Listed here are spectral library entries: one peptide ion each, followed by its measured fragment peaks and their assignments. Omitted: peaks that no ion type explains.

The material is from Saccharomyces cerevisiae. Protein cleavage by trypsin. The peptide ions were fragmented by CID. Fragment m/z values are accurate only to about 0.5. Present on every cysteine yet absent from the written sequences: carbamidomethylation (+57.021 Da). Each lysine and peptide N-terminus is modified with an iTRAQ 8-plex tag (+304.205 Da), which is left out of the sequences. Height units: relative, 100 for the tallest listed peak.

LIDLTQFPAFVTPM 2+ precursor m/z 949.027
• 348.2; 54 y3
• 447.1; 4 y4
• 531.3; 3 b2
• 594.3; 7 y5
• 646.5; 3 b3
• 759.5; 9 b4
• 760.5; 2 b4 isotope
• 762.4; 52 y7
• 763.5; 17 y7 isotope
• 860.7; 9 b5
• 909.4; 19 y8
• 910.5; 10 y8 isotope
• 940.2; 4 p-H2O 2+
• 970.5; 2 b6-H2O
• 988.6; 33 b6
• 989.7; 12 b6 isotope
• 1037.5; 4 y9
• 1038.5; 2 y9 isotope
• 1135.7; 99 b7
• 1136.8; 38 b7 isotope
• 1138.4; 5 y10
• 1139.6; 3 y10 isotope
• 1303.7; 17 b9
• 1304.8; 9 b9 isotope
• 1450.8; 12 b10
• 1451.8; 8 b10 isotope
• 1549.9; 100 b11
• 1550.9; 79 b11 isotope
• 1650.9; 91 b12
• 1652.0; 81 b12 isotope
Certainty: almost certain

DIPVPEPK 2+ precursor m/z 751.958
• 420.2; 58 b1
• 421.3; 5 b1 isotope
• 451.1; 7 y1
• 505.1; 11 a2
• 533.2; 64 b2
• 534.0; 8 b2 isotope
• 548.3; 92 y2
• 630.2; 4 b3
• 659.4; 2 y3-H2O
• 701.4; 8 a4
• 729.5; 83 b4
• 774.5; 100 y4
• 873.5; 3 y5
• 952.5; 2 y6-H2O
• 955.4; 41 b6
• 970.5; 82 y6
• 971.4; 9 y6 isotope
• 1052.4; 5 b7
• 1083.8; 30 y7
Certainty: almost certain